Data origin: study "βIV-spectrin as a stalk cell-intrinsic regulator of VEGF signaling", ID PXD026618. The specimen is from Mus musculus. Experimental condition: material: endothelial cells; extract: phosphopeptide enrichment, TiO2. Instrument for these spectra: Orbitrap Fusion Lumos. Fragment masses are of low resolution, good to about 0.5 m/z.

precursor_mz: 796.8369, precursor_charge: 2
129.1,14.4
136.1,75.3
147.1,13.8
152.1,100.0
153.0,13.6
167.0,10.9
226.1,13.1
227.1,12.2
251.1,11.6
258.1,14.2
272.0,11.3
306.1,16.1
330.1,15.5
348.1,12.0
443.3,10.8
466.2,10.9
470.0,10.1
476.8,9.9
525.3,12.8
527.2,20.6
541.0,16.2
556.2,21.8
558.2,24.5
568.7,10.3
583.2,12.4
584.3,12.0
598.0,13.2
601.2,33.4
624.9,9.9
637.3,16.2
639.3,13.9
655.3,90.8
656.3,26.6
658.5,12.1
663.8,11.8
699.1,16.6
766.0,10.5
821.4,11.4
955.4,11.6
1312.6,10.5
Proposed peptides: not identified
Precursor neutral mass: 1591.659 Da